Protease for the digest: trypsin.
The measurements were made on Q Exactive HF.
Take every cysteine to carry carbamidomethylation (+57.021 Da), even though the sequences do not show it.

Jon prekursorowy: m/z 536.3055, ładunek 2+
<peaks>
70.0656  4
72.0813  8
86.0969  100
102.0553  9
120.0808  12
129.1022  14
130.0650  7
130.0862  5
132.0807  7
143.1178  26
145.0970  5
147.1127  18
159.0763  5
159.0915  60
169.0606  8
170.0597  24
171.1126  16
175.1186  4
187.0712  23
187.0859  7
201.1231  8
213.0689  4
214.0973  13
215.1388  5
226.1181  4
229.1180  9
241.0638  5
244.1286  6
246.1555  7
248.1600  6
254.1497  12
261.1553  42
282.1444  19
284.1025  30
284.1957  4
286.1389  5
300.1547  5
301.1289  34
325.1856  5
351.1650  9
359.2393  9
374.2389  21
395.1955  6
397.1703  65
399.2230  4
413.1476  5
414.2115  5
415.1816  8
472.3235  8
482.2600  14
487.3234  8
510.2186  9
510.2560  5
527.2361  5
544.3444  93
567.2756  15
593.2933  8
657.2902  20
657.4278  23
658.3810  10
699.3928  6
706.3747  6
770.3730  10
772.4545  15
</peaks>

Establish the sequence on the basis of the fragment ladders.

The precursor has m/z 536.3055 and charge 2+, which gives a neutral mass of 1070.596 Da.

Starting from water plus a proton (19.018), the y series reads from the C-terminus:
y1 147.1127: +128.0949 = K
y2 261.1553: +114.0426 = N
y3 374.2389: +113.0836 = L/I
y4 487.3234: +113.0845 = L/I
y5 544.3444: +57.0210 = G
y6 657.4278: +113.0834 = L/I
y7 772.4545: +115.0267 = D
Remaining mass between the last y ion and MH+: 299.15 = a gap that may be L/I + W (this step gives no order)

b ions in order from the N-terminus, measured from a proton (1.007):
b? 187.0712: +186.0639 = a gap that may be W, or A + D, or E + G (this step gives no order)
b? 300.1547: +113.0835 = L/I
b? 415.1816: +115.0269 = D

These singly charged ions give only part of the sequence: {186.0639}LDLGLLNK. Leu and Ile weigh the same, so both are written L.

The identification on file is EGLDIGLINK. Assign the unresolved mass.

186.0639 = EG (calculated 186.064)
Whole peptide: calculated 1070.597 Da, measured 1070.596.

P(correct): 99%
Peak assignments: 86.0969 Imm-L/I; 544.3444 y(5); 397.1703 b(4)-H2O; 261.1553 y(2); 143.1178 internal-GL-CO; 657.4278 y(6); 187.0712 b(2); 374.2389 y(3); 282.1444 b(3)-H2O; 147.1127 y(1); 171.1126 internal-GL; 772.4545 y(7); 567.2756 b(6)-H2O; 129.1022 y(1)-H2O; 229.1180 internal-LD; 102.0553 a(1); 487.3234 y(4); 415.1816 b(4); 201.1231 internal-LD-CO; 169.0606 b(2)-H2O; 244.1286 y(2)-NH3; 300.1547 b(3); 159.0763 a(2); 510.2560 b(5)-H2O; 286.1389 internal-GLD; 130.0862 y(1)-NH3; 399.2230 internal-GLDI; 284.1957 internal-IGL
Apparently also in the isolation window: WNIFDM(ox)TK (2+), giving 248.1600 y(2); 301.1289 b(2); 395.1955 y(3); 414.2115 b(3); 510.2186 y(4); 657.2902 y(5); 770.3730 y(6)